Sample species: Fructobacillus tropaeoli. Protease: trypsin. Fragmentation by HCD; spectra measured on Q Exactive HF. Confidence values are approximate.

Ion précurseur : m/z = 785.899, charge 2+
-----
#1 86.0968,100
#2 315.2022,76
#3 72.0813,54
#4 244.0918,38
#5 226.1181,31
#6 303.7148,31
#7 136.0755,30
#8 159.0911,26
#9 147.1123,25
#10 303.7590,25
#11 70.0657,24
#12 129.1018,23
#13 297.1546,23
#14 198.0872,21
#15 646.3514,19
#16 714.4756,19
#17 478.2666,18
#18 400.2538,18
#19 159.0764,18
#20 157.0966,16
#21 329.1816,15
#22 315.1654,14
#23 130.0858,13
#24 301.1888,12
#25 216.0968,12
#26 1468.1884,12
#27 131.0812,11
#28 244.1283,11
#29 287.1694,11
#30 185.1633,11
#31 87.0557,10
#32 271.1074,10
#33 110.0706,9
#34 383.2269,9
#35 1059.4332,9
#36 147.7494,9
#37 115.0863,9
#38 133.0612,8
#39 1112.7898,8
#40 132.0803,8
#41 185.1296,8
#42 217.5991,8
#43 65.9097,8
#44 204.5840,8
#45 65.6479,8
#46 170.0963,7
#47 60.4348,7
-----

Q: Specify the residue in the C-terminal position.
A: K, that is, lysine.

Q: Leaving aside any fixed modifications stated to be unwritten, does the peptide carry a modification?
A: No reportable modification.

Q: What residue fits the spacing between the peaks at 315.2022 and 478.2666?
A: It works out to 163.0644, which fits tyrosine (Y) (residue mass 163.0633).

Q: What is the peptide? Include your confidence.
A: VGSALYGYNPAYPAK
Estimated confidence: 0.99

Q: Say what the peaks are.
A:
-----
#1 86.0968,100 [immonium L/I]
#2 315.2022,76 [y3]
#3 72.0813,54 [immonium V]
#4 244.0918,38 [?]
#5 226.1181,31 [b3-H2O]
#6 303.7148,31 [?]
#7 136.0755,30 [immonium Y]
#8 159.0911,26 [?]
#9 147.1123,25 [y1]
#10 303.7590,25 [?]
#11 70.0657,24 [immonium P]
#12 129.1018,23 [a2]
#13 297.1546,23 [b4-H2O]
#14 198.0872,21 [internal GSA-H2O]
#15 646.3514,19 [y6]
#16 714.4756,19 [?]
#17 478.2666,18 [y4]
#18 400.2538,18 [?]
#19 159.0764,18 [internal SA]
#20 157.0966,16 [b2]
#21 329.1816,15 [internal GSAL]
#22 315.1654,14 [b4]
#23 130.0858,13 [y1-NH3]
#24 301.1888,12 [?]
#25 216.0968,12 [internal GSA]
#26 1468.1884,12 [?]
#27 131.0812,11 [internal SA-CO]
#28 244.1283,11 [b3]
#29 287.1694,11 [a4]
#30 185.1633,11 [?]
#31 87.0557,10 [immonium N]
#32 271.1074,10 [?]
#33 110.0706,9 [?]
#34 383.2269,9 [?]
#35 1059.4332,9 [?]
#36 147.7494,9 [?]
#37 115.0863,9 [?]
#38 133.0612,8 [?]
#39 1112.7898,8 [?]
#40 132.0803,8 [?]
#41 185.1296,8 [internal AL]
#42 217.5991,8 [?]
#43 65.9097,8 [?]
#44 204.5840,8 [?]
#45 65.6479,8 [?]
#46 170.0963,7 [?]
#47 60.4348,7 [?]
-----

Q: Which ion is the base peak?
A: The ion immonium L/I accounts for m/z 86.0968: the immonium ion of leucine or isoleucine.

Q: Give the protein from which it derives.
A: Alanine racemase (R53137_KAKDMLNK_00771, A0ABM9MU47), residues 230 to 244 (other genes whose proteins hold it: 1).